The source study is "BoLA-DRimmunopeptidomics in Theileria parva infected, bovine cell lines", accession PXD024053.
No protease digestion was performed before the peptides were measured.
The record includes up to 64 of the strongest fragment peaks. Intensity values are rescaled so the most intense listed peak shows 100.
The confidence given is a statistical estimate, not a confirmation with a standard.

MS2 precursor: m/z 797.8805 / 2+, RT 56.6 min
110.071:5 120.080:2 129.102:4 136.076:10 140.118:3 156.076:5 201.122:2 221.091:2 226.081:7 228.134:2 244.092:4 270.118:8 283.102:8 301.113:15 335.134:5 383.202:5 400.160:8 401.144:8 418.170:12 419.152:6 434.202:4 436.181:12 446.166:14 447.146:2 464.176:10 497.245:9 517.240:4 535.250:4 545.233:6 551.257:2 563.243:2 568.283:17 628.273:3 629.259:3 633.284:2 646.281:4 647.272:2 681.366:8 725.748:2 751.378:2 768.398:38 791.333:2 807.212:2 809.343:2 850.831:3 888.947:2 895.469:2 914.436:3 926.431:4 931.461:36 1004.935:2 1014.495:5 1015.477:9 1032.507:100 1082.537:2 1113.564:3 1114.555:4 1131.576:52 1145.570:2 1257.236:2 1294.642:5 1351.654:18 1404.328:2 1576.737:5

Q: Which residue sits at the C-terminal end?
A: Residue: histidine (H).

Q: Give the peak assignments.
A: y9 at 1032.507, y10 at 1131.576, y7 at 768.398, y8 at 931.461, y12 at 1351.654, y5 at 568.283, b3 at 301.113, b4-H2O at 446.166, a4 at 436.181, b4 at 464.176, Imm-Y at 136.076, y4 at 497.245, y9-NH3 at 1015.477, y2 at 270.118, b3-H2O at 283.102, y6 at 681.366, b2-H2O at 226.081, b5-H2O at 545.233, y9-H2O at 1014.495, Imm-H at 110.071, y1 at 156.076, y11 at 1294.642, internal NGY at 335.134, y3 at 383.202, a5 at 535.250, b2 at 244.092, b6-H2O at 646.281, y10-NH3 at 1114.555, internal NGYV at 434.202, y8-NH3 at 914.436, y10-H2O at 1113.564, internal GY at 221.091, b5 at 563.243, b4-NH3 at 447.146, internal VT at 201.122, y5-NH3 at 551.257, internal NL at 228.134, y7-NH3 at 751.378, b7-H2O at 809.343

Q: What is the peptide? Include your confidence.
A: ENGYVTYSIANLNH (confidence 0.99)